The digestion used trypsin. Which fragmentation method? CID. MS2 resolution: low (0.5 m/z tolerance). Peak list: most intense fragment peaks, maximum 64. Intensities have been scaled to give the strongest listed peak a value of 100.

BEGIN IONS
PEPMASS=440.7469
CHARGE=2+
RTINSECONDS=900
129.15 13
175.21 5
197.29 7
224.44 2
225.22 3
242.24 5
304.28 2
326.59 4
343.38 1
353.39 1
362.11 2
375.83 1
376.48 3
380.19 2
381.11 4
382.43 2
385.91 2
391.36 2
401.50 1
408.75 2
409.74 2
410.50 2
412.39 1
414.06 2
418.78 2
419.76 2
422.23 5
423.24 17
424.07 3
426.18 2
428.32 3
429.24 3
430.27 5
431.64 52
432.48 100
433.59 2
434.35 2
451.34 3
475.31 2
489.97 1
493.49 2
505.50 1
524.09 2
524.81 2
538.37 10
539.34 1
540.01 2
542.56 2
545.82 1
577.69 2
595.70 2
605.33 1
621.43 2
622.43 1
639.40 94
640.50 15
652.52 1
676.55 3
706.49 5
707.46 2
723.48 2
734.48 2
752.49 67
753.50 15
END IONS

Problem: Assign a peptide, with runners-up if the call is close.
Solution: KITSFER
Est. probability: 99%

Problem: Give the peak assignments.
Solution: y1 = 175.21, y2 = 304.28, y3 = 451.34, y4 = 538.37, y5 = 639.40, y6 = 752.49, b2 = 242.24, b4 = 430.27, b6 = 706.49, y3-NH3 = 434.35, y5-H2O = 621.43, y6-H2O = 734.48, b2-NH3 = 225.22, prec-H2O 2+ = 431.64, y4 13C = 539.34, y5 13C = 640.50, b6 13C = 707.46, y6 13C = 753.50

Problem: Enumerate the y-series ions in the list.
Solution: y1, y2, y3, y4, y5 and y6.